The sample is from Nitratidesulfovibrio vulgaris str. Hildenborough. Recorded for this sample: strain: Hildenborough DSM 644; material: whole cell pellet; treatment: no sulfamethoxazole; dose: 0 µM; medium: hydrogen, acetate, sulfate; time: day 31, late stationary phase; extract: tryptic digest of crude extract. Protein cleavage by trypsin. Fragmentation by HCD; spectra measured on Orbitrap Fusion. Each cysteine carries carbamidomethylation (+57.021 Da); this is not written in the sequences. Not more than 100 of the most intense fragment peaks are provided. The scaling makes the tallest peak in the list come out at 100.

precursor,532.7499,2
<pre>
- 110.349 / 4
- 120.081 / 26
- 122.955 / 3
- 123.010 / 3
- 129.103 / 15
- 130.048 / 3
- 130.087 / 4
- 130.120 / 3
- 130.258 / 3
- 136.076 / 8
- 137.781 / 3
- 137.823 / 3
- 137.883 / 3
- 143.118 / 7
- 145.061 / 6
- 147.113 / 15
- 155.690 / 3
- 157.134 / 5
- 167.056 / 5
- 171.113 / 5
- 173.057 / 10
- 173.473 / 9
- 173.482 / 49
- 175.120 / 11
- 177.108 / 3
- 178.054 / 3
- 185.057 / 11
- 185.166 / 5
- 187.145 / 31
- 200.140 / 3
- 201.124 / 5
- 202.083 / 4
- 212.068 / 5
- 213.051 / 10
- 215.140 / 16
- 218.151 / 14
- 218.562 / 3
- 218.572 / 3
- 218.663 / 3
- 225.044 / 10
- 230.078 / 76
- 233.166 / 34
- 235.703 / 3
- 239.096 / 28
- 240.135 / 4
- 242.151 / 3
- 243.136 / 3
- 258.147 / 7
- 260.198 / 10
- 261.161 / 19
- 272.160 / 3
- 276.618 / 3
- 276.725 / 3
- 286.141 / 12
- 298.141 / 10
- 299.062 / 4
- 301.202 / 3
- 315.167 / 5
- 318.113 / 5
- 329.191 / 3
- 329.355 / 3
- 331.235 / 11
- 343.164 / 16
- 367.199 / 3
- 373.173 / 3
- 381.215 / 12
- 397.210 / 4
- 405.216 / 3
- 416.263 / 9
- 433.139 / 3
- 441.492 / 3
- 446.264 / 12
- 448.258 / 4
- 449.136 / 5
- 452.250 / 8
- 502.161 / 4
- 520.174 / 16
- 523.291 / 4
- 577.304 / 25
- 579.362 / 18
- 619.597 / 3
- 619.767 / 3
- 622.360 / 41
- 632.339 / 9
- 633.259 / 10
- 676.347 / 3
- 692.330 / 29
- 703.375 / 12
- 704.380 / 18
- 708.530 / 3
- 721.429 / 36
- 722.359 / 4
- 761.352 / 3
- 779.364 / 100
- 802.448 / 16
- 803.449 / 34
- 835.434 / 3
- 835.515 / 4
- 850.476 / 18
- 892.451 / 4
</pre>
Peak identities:
* 147.113 = y1
* 260.198 = y2
* 331.235 = y3
* 446.264 = y4
* 577.304 = y5
* 692.330 = y6
* 779.364 = y7
* 892.451 = y8
* 173.057 = b2
* 286.141 = b3
* 373.173 = b4
* 129.103 = y1-18
* 130.087 = y1-17
* 761.352 = y7-18
* 145.061 = a2
* 258.147 = a3
* 318.113 = MDA internal
* 433.139 = DMDA internal
* 449.136 = SDMD internal
Putative peptide: DGLSDMDALK
How sure: 99%
Runners-up: none found
PTMs: none
Formula: C43H73N11O18S
Theoretical neutral mass: 1063.4856 Da
Backbone bonds with an ion: 8 of 9
Protein match: Probable glycine dehydrogenase (decarboxylating) subunit 1 (gcvPA, Q72C59)
Position in protein: 185-194
Taxon: Nitratidesulfovibrio vulgaris
Likely co-fragmented peptide: FLVATDVAAR, charge 2, m/z 531.80; its peaks: y1 175.120, b2 261.161, y4 416.263, y6 632.339, y7 703.375, y8 802.448